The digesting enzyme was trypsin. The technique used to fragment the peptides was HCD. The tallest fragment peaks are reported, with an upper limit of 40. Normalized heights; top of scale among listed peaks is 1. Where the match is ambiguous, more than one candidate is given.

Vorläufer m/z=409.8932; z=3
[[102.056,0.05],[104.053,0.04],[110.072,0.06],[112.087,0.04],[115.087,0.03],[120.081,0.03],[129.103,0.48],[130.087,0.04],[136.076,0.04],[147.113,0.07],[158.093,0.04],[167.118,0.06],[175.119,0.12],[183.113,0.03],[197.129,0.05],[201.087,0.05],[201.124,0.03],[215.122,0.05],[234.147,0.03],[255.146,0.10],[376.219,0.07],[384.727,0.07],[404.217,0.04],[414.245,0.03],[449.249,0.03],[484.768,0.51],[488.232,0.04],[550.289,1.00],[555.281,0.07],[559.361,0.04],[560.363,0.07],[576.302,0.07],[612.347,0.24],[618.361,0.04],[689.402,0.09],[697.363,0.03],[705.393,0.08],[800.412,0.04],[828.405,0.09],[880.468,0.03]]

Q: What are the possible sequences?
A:
* KMAERPTAAPR (prob. 0.99)

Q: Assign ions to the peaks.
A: 102.056 is E immonium, 104.053 is M immonium, 112.087 is R-NH3 immonium, 158.093 is y1-NH3, 175.119 is y1, 201.087 is internal-AE, 255.146 is y2-NH3, 384.727 is y7++, 404.217 is p-NH3+++, 414.245 is y4, 449.249 is y8++, 484.768 is y9++, 488.232 is internal-MAER, 550.289 is y10++, 612.347 is y6, 880.468 is y8-NH3